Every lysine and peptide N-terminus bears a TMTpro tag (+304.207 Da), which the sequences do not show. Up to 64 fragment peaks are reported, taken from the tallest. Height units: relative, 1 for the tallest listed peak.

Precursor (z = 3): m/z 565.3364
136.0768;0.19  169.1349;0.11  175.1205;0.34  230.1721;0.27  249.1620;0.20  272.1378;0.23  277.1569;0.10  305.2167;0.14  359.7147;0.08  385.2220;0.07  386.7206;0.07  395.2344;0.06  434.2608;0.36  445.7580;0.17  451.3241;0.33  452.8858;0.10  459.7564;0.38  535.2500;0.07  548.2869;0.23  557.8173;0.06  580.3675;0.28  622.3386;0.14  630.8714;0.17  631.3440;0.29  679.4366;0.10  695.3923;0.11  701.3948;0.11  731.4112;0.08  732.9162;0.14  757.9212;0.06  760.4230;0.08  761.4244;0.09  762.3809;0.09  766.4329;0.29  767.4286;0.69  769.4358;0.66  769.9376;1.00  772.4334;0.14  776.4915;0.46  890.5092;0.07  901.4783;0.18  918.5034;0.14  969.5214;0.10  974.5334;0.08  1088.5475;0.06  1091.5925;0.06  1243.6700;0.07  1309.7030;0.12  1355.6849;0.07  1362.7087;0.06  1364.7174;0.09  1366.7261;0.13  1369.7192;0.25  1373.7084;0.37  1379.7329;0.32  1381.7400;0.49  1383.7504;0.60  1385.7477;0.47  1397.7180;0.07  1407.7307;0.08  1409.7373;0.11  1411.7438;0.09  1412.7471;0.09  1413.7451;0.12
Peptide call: EQRAEPVEK - very high, 99%
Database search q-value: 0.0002 | Source protein: Coiled-coil domain-containing protein 124 (Ccdc124, Q9D8X2) | Protein's organism: Mus musculus | Observed mass: 1692.987 Da
Fragment ions: 776.4915 -> y4 | 459.7564 -> b5²⁺ | 434.2608 -> b1 | 451.3241 -> y1 | 580.3675 -> y2 | 901.4783 -> b5-NH3 | 630.8714 -> y8²⁺ | 305.2167 -> cleaved tag | 918.5034 -> b5 | 622.3386 -> b8²⁺ | 772.4334 -> b4-NH3 | 701.3948 -> b3-NH3 | 679.4366 -> y3 | 359.7147 -> b3²⁺ | 890.5092 -> a5 | 386.7206 -> b4-NH3²⁺ | 1243.6700 -> b8 | 395.2344 -> b4²⁺ | 557.8173 -> b7²⁺

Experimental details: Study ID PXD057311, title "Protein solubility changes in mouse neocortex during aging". Sample organism: Mus musculus. Conditions of this sample: run type: fraction series; material: neocortex; fraction: basic pH fraction 42. Proteins were cut into peptides with trypsin. Instrument used: Orbitrap Exploris 480. Fragmentation used: HCD.